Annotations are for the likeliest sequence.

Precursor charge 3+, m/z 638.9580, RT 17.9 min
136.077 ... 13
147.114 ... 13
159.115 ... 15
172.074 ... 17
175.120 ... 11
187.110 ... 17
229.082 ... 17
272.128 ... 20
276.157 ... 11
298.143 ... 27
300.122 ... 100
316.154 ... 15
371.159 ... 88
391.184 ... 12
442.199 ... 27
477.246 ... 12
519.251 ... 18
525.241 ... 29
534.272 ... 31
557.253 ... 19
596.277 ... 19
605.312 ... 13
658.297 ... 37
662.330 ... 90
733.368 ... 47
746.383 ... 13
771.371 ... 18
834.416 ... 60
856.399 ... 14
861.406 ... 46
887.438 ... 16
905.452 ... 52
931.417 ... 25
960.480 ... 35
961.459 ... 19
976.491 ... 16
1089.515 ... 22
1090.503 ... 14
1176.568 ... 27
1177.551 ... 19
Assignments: [(658.297, "y5"), (931.417, "y7"), (557.253, "y4"), (771.371, "y6"), (172.074, "b2"), (147.114, "y1"), (136.077, "immonium Y")]
Likeliest peptide: GNFQGHSGAQC[Carbamidomethyl]ITC[Carbamidomethyl]SYK [0.80]

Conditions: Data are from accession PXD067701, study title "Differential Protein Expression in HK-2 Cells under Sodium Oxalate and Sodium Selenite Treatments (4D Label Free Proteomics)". In terms of species, the sample is from Homo sapiens. Human proximal tubular HK-2 cells were exposed to sodium oxalate (with sodium selenite also studied) to investigate oxalate-induced injury and ferroptosis by label-free proteomics. These runs hold untreated HK-2 cells and sodium oxalate-treated cells, three replicates each. Experimental condition: strain: HK-2; material: cells. For digestion, trypsin was used. Precursors were fragmented using HCD; instrument: Q Exactive.